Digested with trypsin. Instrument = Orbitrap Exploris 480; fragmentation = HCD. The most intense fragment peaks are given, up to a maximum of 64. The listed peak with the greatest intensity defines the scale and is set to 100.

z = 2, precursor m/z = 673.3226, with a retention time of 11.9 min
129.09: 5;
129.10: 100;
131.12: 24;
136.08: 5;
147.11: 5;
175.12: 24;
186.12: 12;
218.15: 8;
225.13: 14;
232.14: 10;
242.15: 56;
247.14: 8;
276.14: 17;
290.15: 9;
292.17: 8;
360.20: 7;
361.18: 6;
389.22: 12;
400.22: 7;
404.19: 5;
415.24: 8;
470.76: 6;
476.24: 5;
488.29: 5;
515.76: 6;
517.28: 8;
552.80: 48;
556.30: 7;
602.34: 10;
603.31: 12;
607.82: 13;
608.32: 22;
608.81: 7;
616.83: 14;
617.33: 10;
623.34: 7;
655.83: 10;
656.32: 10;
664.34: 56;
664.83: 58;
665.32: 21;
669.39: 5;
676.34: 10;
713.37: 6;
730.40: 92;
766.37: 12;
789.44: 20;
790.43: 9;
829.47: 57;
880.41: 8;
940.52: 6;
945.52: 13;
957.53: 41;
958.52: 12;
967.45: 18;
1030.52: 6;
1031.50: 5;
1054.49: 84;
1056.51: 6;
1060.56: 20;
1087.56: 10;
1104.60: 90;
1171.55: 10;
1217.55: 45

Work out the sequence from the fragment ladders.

The 2+ precursor at m/z 673.3226 corresponds to a neutral mass of 1344.631 Da.

y ions: C-terminus first, starting mass water plus a proton (19.018):
y1 175.12: +156.10 = R
y2 232.14: +57.02 = G
y3 361.18: +129.04 = E
y5 603.31: +242.13 = possibly E + L/I, or K + N (order not shown)
y6 766.37: +163.06 = Y
y7 880.41: +114.04 = N
y8 967.45: +87.04 = S
y9 1054.49: +87.04 = S
y10 1217.55: +163.06 = Y
What is left from the last y ion to MH+: 128.09 = K

Starting from a proton (1.007), the b series reads from the N-terminus:
b2 292.17: +291.16 = possibly K + Y (order not shown)
b ion 1171.55: +879.38 = a stretch that the mass alone does not identify
Remaining mass between the last b ion and MH+ - H2O: 156.08 = R

The steps fix KYSSNY(242.13 Da)EGR, where a mass stands for residues that they leave open.

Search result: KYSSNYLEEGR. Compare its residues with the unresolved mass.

LE weighs 242.127, for the gap of 242.13.
The peptide's calculated mass is 1344.631 Da.

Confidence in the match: 0.90
Explained peaks:
136.08	imm. Y
175.12	y1
232.14	y2
292.17	b2
361.18	y3
603.31	y5
766.37	y6
880.41	y7
967.45	y8
1054.49	y9
1171.55	b10
1217.55	y10
Likely interfering peptide: IQFQVGANKGQR [z=2] - b2 242.15, y3 360.20, b3 389.22, y4 488.29, b4 517.28, y5 602.34, y7 730.40, y8 829.47, y10 1104.60